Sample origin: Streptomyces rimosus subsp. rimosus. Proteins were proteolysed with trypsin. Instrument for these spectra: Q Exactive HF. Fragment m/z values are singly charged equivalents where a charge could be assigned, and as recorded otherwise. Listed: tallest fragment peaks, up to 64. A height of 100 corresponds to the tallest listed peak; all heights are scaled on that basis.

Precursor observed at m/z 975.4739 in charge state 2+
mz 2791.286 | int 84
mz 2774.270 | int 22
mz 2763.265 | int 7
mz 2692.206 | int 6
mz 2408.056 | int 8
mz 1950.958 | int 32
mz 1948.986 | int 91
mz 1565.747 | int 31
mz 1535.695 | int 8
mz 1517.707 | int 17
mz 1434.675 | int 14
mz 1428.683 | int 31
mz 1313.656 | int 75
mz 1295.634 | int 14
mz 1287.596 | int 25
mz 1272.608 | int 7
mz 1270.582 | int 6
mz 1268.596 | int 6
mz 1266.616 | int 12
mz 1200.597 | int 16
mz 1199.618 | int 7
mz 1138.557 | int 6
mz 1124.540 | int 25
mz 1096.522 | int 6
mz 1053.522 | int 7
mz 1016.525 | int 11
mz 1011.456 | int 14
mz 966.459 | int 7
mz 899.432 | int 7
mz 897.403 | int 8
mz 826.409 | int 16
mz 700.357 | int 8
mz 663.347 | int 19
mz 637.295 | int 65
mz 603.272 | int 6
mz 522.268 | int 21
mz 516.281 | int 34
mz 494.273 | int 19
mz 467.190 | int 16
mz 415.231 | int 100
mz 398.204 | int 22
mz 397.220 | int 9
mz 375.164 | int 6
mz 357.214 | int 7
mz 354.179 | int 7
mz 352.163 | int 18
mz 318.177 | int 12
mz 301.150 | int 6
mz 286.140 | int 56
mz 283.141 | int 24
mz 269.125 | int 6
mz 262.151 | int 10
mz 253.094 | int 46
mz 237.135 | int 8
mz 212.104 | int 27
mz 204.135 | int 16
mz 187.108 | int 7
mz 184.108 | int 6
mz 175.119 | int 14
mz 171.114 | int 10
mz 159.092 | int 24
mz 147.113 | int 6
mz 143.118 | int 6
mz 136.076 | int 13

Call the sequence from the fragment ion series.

With m/z 975.4739 and charge 2+, the precursor has a neutral mass of 1948.933 Da.

With water plus a proton (19.018) as the starting point, the y ladder from the C-terminus reads:
y1 147.113: +128.095 = K
y2 204.135: +57.022 = G
y3 318.177: +114.042 = N
y4 415.231: +97.054 = P
y5 516.281: +101.050 = T
y6 663.347: +147.066 = F
y7 826.409: +163.062 = Y
y? 1313.656: +487.247 = a gap of unknown composition
y? 1428.683: +115.027 = D
y? 1565.747: +137.064 = H
Last y ion to MH+: 384.19 = a gap of unknown composition

With a proton (1.007) as the starting point, the b ladder from the N-terminus reads:
b2 171.114: +170.107 = a gap, perhaps A + V, or G + L/I
b3 286.140: +115.026 = D
b5 522.268: +236.128 = a gap, perhaps H + V
b6 637.295: +115.027 = D
b8 897.403: +260.108 = a gap, perhaps L/I + M(+15.99), or P + Y
b9 1011.456: +114.053 = N
b10 1124.540: +113.084 = L/I
b11 1287.596: +163.056 = Y
b12 1434.675: +147.079 = F

From b 286.140, y 1565.747 and the neutral mass: 99.06 = V

These steps get as far as <170.107>DVHD<260.108>NLYFTPNGK, leaving the gaps open. Any L could be I.

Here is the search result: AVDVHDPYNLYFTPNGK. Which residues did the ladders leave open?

Gap 170.107 -> AV (170.106)
Gap 260.108 -> PY (260.116)
The peptide's calculated mass is 1948.932 Da.

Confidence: near certain, 99%
Explained peaks: y4 415.231, y11 1313.656, b6 637.295, b3 286.140, int. HD 253.094, y5 516.281, y13 1565.747, y12 1428.683, int. PN 212.104, b11 1287.596, b10 1124.540, y4-NH3 398.204, b5 522.268, y6 663.347, a5 494.273, int. DVH 352.163, b13-H2O 1517.707, y2 204.135, int. DVHD 467.190, y7 826.409, y11-H2O 1295.634, b9 1011.456, b12 1434.675, Imm-Y 136.076, y3 318.177, b2 171.114, y4-H2O 397.220, int. VH 237.135, b8 897.403, y2-NH3 187.108, prec-H2O++ 966.459, y3-NH3 301.150, b11-NH3 1270.582, y1 147.113, a2 143.118, int. PN-CO 184.108, int. PNG 269.125, int. PYN 375.164